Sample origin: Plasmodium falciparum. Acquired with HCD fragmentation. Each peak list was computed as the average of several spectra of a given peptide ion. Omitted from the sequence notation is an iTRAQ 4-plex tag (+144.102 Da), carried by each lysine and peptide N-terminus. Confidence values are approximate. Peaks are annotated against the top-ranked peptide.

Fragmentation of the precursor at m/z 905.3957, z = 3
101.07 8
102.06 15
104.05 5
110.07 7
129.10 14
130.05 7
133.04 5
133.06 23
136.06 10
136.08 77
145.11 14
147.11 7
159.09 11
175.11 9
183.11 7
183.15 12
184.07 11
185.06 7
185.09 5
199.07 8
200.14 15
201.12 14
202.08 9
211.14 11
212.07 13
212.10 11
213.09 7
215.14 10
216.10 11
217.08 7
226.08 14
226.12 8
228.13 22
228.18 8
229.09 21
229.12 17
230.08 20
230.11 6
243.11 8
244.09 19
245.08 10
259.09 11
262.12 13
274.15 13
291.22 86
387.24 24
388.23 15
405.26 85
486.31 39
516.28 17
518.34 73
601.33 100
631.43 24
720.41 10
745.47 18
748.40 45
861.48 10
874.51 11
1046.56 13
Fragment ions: 102.06 = imm. E, 145.11 = cleaved tag, 200.14 = NL-CO internal, 202.08 = DN-CO internal, 216.10 = EN-CO internal, 217.08 = ED-CO internal, 226.08 = EN-H2O internal, 228.13 = NL internal, 230.08 = DN internal, 244.09 = EN internal, 245.08 = ED internal, 274.15 = b1, 291.22 = y1, 387.24 = b2, 388.23 = y2-NH3, 405.26 = y2, 486.31 = b3, 518.34 = y3, 601.33 = b4, 631.43 = y4, 720.41 = a5, 745.47 = y5, 748.40 = b5, 861.48 = b6, 874.51 = y6, 1046.56 = y8
Leading candidate: ELVDFLS(+79.97)EDS(+79.97)DNGDENLLNK
Probability correct: 99%
Modifications: phosphorylation on S7 and phosphorylation on S10; Theoretical neutral mass: 2713.1653 Da; Bond coverage: 13 of 19; Order not shown by the fragments: S7-N12, G13-D14